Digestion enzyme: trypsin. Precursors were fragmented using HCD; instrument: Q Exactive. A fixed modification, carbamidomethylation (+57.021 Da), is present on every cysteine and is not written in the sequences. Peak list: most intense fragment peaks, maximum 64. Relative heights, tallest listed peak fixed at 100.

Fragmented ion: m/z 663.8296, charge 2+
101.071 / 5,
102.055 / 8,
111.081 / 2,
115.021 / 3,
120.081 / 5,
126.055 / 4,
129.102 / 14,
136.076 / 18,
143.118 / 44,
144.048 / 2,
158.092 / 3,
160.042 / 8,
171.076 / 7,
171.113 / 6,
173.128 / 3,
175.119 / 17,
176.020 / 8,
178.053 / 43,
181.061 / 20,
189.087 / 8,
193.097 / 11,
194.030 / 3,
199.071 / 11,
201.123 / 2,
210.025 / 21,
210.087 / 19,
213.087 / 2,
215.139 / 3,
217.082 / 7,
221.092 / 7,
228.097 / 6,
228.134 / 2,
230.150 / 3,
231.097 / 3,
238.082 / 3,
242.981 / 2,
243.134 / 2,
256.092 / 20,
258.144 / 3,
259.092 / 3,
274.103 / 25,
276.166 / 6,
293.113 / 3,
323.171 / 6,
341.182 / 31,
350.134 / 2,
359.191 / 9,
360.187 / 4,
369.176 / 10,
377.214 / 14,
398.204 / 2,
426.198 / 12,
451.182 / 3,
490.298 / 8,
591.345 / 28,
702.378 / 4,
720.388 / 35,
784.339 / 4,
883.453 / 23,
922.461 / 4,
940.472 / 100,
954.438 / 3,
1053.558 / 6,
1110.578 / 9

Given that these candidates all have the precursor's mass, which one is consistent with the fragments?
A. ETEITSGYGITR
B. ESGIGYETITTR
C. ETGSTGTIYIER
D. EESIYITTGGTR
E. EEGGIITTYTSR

Final answer: B, ESGIGYETITTR. b and y ions with a match: 3 for A, 12 for B, 2 for C, 3 for D and 2 for E.

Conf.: almost certain
Assignments: 175.12 (y1 +R), 276.17 (y2 +T), 377.21 (y3 +T), 490.30 (y4 +I), 591.35 (y5 +T), 720.39 (y6 +E), 883.45 (y7 +Y), 940.47 (y8 +G), 1053.56 (y9 +I), 1110.58 (y10 +G), 217.08 (b2 +ES), 274.10 (b3 +G), 158.09 (y1-NH3), 360.19 (y3-NH3), 702.38 (y6-H2O), 922.46 (y8-H2O), 199.07 (b2-H2O), 256.09 (b3-H2O), 369.18 (b4-H2O), 426.20 (b5-H2O), 102.06 (a1), 189.09 (a2), 143.12 (internal-GI-CO), 171.11 (internal-GI), 193.10 (internal-GY-CO), 213.09 (internal-ET-H2O), 215.14 (internal-TI), 221.09 (internal-GY), 228.13 (internal-GIG), 231.10 (internal-ET), 258.14 (internal-SGI), 293.11 (internal-YE), 350.13 (internal-GYE), 451.18 (internal-GYET), 136.08 (Imm-Y)